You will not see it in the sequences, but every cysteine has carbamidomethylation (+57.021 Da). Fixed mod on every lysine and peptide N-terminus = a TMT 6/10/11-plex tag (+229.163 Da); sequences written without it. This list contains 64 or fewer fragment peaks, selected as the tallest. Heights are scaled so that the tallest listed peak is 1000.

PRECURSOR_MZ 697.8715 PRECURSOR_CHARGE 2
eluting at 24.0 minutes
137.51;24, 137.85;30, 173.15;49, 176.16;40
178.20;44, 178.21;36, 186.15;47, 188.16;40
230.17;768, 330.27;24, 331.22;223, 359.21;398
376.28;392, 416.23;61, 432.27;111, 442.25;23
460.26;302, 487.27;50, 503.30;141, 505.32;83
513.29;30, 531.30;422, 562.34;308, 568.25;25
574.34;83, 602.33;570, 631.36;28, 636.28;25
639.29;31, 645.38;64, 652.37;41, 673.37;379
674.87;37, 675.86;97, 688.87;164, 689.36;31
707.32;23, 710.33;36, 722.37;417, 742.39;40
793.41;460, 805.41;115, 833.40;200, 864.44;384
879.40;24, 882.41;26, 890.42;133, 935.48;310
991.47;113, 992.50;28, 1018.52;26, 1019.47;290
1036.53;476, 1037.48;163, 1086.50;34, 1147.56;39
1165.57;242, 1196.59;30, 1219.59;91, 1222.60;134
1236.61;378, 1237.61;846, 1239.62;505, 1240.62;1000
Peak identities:
* 376.28 = y1 +K
* 505.32 = y2 +E
* 562.34 = y3 +G
* 722.37 = y4 +C
* 793.41 = y5 +A
* 864.44 = y6 +A
* 935.48 = y7 +A
* 1036.53 = y8 +T
* 359.21 = b1 +E
* 460.26 = b2 +T
* 531.30 = b3 +A
* 602.33 = b4 +A
* 673.37 = b5 +A
* 833.40 = b6 +C
* 890.42 = b7 +G
* 1019.47 = b8 +E
* 1018.52 = y8-H2O
* 442.25 = b2-H2O
* 513.29 = b3-H2O
* 331.22 = a1
* 432.27 = a2
* 503.30 = a3
* 574.34 = a4
* 645.38 = a5
* 805.41 = a6
* 991.47 = a8
* 688.87 = p-H2O++
* 689.36 = p-NH3++
* 230.17 = tag ion
Best hit: ETAAACGEK
Probability correct: 99%
Modifications: only the fixed ones | Elemental formula: C52[13C]8H101N13[15N]2O20S | Theoretical neutral mass: 1393.7277 Da | Precursor mass error: +0.5 ppm | Share of listed intensity explained: 63% | Cleavages seen: 8 of 8 | Protein: Translin (Tsn, Q62348) | Taxon: Mus musculus | Precursor neutral mass: 1393.728 Da

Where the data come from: The material is from Mus musculus. Experimental condition: run type: fraction series; material: liver; genotype: Hlcs floxed; time: 24 h fasted; tmt mix: eGFP-injected control and iCre-injected Hlcs liver knockout; fraction: 23. The digesting enzyme was trypsin. The peptide ions were fragmented by HCD; the mass spectrometer was Orbitrap Fusion Lumos.